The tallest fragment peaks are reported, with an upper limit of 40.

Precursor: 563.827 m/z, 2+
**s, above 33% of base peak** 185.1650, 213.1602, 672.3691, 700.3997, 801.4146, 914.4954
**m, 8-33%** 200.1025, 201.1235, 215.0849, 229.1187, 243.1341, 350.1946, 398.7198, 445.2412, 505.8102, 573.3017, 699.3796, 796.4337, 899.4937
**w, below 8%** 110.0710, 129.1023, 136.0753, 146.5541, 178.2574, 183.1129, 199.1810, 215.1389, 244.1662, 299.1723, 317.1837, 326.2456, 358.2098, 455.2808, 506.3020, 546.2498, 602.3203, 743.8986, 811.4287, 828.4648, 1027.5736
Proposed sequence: VILEVQSNPK (99%)
Molecular formula: C50H87N13O16 | Calculated mass: 1125.6394 Da | Bonds covered: 8 of 9 | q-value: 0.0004 | Protein: Cleavage and polyadenylation specificity factor subunit 3 (CPSF3, Q9UKF6) | Species: Homo sapiens | Precursor neutral mass: 1125.639 Da | Order not shown by the fragments: P9-K10
Interpreted peaks: 129.1023 -> y(1)-H2O | 185.1650 -> a(2) | 201.1235 -> int. EV-CO | 213.1602 -> b(2) | 215.1389 -> int. LE-CO | 229.1187 -> int. EV | 243.1341 -> int. LE | 244.1662 -> y(2) | 326.2456 -> b(3) | 358.2098 -> y(3) | 445.2412 -> y(4) | 573.3017 -> y(5) | 672.3691 -> y(6) | 801.4146 -> y(7) | 914.4954 -> y(8) | 1027.5736 -> y(9)

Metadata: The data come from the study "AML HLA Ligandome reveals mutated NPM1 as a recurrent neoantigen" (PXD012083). Origin (species): Homo sapiens. The sample: clinical group: acute myeloid leukemia; extract: HLA-bound peptides (immunoprecipitation). Enzyme field: none; sample not digested. Fragmentation type: HCD.